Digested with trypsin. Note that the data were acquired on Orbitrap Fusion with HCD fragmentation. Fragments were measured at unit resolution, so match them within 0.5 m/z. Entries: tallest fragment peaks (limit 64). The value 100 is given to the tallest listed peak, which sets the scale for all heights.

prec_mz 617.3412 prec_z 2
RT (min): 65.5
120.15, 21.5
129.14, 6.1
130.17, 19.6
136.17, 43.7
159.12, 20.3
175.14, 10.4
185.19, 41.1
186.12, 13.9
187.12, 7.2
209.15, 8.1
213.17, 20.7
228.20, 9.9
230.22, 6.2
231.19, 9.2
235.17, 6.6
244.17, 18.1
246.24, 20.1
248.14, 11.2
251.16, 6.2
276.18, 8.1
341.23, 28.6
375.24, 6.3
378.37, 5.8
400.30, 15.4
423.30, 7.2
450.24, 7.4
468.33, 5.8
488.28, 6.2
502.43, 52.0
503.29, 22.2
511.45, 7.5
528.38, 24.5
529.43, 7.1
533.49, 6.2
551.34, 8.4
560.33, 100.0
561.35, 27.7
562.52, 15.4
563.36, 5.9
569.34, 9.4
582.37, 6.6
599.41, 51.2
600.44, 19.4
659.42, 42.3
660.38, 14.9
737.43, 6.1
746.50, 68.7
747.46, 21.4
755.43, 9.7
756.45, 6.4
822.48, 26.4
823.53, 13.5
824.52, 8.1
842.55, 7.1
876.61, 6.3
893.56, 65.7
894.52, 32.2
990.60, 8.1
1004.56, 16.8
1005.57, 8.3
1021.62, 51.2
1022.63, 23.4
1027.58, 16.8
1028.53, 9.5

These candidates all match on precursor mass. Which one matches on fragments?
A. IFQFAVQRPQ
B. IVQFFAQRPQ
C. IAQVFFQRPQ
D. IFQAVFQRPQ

B - IVQFFAQRPQ. Count of matched b and y ions: 6 for A, 13 for B, 7 for C and 6 for D.

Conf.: very high, 99%
Matched peaks: {"120.15": "imm. F", "129.14": "y1-H2O", "130.17": "y1-NH3", "185.19": "a2", "213.17": "b2", "244.17": "y2", "341.23": "b3", "400.30": "y3", "488.28": "b4", "528.38": "y4", "529.43": "y4 M+1", "582.37": "y5-NH3", "599.41": "y5", "600.44": "y5 M+1", "746.50": "y6", "747.46": "y6 M+1", "876.61": "y7-NH3", "893.56": "y7", "894.52": "y7 M+1", "990.60": "b8", "1004.56": "y8-NH3", "1005.57": "y8-NH3 M+1", "1021.62": "y8", "1022.63": "y8 M+1"}